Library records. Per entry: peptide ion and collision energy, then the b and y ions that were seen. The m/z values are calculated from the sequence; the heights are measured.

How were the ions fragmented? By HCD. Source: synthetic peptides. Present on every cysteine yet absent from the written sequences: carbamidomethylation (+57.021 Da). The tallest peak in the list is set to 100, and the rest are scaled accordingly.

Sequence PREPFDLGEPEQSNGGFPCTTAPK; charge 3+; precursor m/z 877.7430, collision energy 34
147.113 25 y1
244.166 37 y2
254.161 11 b2
315.203 12 y3
339.168 5 y6++
383.204 8 b3
387.694 8 y7++
416.250 8 y4
456.732 4 b8++
480.257 6 b4
517.298 8 y5
677.329 7 y6
742.352 66 b6
774.381 56 y7
798.868 6 b14++
855.436 12 b7
912.457 17 b8
921.450 8 y8
978.471 9 y9
1035.493 14 y10
1041.500 100 b9
1149.536 12 y11
1236.568 19 y12
1267.584 12 y23++
1267.595 12 b11
1364.626 6 y13

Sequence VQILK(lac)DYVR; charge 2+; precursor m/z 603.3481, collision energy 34
175.119 9 y1
228.134 58 b2
274.187 3 y2
341.218 11 b3
376.701 2 y5++
433.243 5 y6++
437.251 18 y3
454.302 1 b4
489.785 1 y7++
552.278 18 y4
752.394 35 y5
865.478 62 y6
978.562 100 y7
1106.620 5 y8

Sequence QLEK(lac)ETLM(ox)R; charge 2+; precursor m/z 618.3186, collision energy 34
175.119 100 y1
242.150 26 b2
322.154 28 y2
371.193 20 b3
433.226 11 y6++
435.238 16 y3
536.286 80 y4
554.289 16 y8++
665.329 94 y5
865.445 32 y6
914.483 8 b7
994.487 48 y7
1107.571 10 y8

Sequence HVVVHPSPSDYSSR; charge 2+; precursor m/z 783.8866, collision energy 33
175.119 22 y1
237.135 47 b2
336.203 32 b3
435.271 32 b4
512.246 24 y4
566.755 8 y10++
572.330 14 b5
715.357 6 y13++
898.390 9 y8
995.443 100 y9
1132.502 49 y10
1231.570 27 y11
1330.639 19 y12

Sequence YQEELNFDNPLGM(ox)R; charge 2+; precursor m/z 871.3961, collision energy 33
175.119 27 y1
292.129 100 b2
322.154 5 y2
379.176 34 y3
421.172 37 b3
492.260 6 y4
550.214 18 b4
589.313 46 y5
663.298 5 b5
703.356 44 y6
818.383 36 y7
965.451 31 y8
1079.494 50 y9
1192.578 28 y10
1321.620 18 y11
1450.663 24 y12

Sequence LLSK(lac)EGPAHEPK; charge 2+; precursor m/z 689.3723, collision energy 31
147.113 28 y1
227.175 66 b2
244.166 100 y2
314.207 11 b3
368.193 2 y7++
373.208 12 y3
510.267 10 y4
514.324 3 b4
532.772 7 y9++
567.793 4 b10++
576.288 80 y10++
632.830 15 y11++
643.366 18 b5
678.357 19 y6
700.388 1 b6
735.378 66 y7
864.421 39 y8
868.477 3 b8
1005.536 8 b9
1064.537 20 y9
1134.579 26 b10
1151.569 69 y10
1264.653 1 y11

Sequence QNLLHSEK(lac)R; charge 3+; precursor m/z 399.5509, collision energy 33
175.119 31 y1
243.109 2 b2
296.158 1 y4++
364.688 61 y5++
375.235 41 y2
421.230 10 y6++
477.772 2 y7++
504.278 16 y3
534.793 1 y8++
591.310 100 y4
728.369 36 y5
841.453 7 y6

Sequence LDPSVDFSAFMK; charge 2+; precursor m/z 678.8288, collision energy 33
147.113 22 y1
229.118 20 b2
278.153 18 y2
326.171 2 b3
413.203 2 b4
425.222 19 y3
496.259 12 y4
564.773 59 y10++
583.291 22 y5
730.359 31 y6
845.386 72 y7
944.455 55 y8
1031.487 100 y9
1128.539 36 y10
1243.566 4 y11